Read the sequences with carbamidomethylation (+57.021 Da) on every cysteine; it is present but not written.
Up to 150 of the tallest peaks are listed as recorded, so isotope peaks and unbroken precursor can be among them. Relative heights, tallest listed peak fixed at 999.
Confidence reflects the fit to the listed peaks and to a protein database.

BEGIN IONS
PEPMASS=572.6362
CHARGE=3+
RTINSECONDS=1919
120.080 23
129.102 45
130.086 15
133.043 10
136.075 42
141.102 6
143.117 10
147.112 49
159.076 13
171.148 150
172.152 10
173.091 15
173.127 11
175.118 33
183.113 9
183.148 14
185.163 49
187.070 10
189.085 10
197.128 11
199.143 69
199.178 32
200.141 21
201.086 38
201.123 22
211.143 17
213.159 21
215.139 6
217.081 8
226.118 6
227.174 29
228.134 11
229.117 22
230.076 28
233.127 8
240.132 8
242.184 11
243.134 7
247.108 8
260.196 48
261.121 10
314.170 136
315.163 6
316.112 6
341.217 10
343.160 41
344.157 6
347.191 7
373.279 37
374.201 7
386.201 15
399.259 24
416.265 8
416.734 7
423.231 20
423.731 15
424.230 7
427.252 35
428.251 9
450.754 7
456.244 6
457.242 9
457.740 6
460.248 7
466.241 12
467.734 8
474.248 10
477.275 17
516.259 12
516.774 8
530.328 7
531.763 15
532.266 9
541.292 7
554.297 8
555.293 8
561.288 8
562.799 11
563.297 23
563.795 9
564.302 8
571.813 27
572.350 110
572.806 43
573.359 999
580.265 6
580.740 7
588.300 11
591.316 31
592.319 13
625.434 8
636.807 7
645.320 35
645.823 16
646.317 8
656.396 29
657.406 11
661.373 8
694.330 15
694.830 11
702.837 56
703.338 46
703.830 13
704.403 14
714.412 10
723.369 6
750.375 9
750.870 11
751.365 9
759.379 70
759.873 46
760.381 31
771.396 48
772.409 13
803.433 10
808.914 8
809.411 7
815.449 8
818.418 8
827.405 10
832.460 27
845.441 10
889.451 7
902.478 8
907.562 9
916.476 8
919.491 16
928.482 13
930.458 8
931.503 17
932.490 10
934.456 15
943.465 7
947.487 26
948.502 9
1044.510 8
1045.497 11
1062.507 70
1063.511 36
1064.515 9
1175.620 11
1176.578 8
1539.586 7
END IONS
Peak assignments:
  175.118 y1
  477.275 y4
  591.316 y5
  704.403 y6
  832.460 y7
  416.734 y7++
  947.487 y8
  474.248 y8++
  1062.507 y9
  531.763 y9++
  588.300 y10++
  645.320 y11++
  702.837 y12++
  759.379 y13++
  808.914 y14++
  199.143 b2
  427.252 b4
  541.292 b5
  771.396 b14++
  460.248 y4-NH3
  930.458 y8-NH3
  1044.510 y9-H2O
  1045.497 y9-NH3
  636.807 y11-NH3++
  694.330 y12-NH3++
  750.375 y13-H2O++
  750.870 y13-NH3++
  171.148 a2
  399.259 a4
  315.163 internal LNS
  343.160 internal IDN
  456.244 internal IDNI
  172.152 a2 isotope
  428.251 b4 isotope
  532.266 y9++ isotope
  592.319 y5 isotope
  645.823 y11++ isotope
  694.830 y12-NH3++ isotope
  703.338 y12++ isotope
  751.365 y13-NH3++ isotope
  759.873 y13++ isotope
  760.381 y13++ 2nd isotope
  809.411 y14++ isotope
  1063.511 y9 isotope
  1064.515 y9 2nd isotope
Plausible peptides:
1) VVIDNIDDQLNSSKR (prob. 0.99)
Modified residues: none | Elemental formula: C71H122N22O27 | Monoisotopic mass: 1714.8850 Da | Precursor error: +1.0 ppm | Intensity explained: 31% | Taxon: Caenorhabditis elegans | Precursor neutral mass: 1714.887 Da

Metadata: The sample originates from Caenorhabditis elegans. Proteins were proteolysed with trypsin. Note that the data were acquired on Orbitrap Exploris 480 with HCD fragmentation.